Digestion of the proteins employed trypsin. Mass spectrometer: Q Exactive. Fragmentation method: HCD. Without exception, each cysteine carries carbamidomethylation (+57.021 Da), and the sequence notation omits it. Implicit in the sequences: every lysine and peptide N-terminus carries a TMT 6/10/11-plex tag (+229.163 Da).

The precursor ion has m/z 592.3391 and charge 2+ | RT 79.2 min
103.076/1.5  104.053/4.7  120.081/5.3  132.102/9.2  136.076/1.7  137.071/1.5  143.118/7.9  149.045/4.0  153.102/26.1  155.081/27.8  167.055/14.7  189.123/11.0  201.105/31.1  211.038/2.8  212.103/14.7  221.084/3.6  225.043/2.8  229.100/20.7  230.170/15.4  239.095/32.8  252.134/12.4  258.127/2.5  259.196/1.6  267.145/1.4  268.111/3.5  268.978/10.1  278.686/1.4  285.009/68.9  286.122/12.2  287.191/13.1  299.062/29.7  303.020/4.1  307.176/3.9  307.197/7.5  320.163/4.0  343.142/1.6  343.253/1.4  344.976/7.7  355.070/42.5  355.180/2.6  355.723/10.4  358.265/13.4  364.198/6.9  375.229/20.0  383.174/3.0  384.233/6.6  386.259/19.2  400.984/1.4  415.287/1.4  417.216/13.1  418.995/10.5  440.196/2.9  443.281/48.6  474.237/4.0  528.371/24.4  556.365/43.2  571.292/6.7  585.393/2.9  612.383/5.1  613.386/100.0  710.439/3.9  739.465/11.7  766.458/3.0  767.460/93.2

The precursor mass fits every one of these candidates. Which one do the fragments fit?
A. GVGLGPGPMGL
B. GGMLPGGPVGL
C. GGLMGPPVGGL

Option A: GVGLGPGPMGL. Matching b and y ions: 13 for A, 3 for B and 3 for C.

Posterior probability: 99%
Fragment assignments: M immonium at 104.053 | y1 at 132.102 | int. GP at 155.081 | y2 at 189.123 | int. PM-CO at 201.105 | int. GPG at 212.103 | int. PM at 229.100 | whole tag at 230.170 | int. PGP at 252.134 | a1 at 259.196 | int. GPM at 286.122 | b1 at 287.191 | y3 at 320.163 | int. GPMG at 343.142 | a2 at 358.265 | int. PGPM at 383.174 | b2 at 386.259 | a3 at 415.287 | y4 at 417.216 | int. PGPMG at 440.196 | b3 at 443.281 | y5 at 474.237 | a4 at 528.371 | b4 at 556.365 | y6 at 571.292 | a5 at 585.393 | b5 at 613.386 | b6 at 710.439 | a7 at 739.465 | b7 at 767.460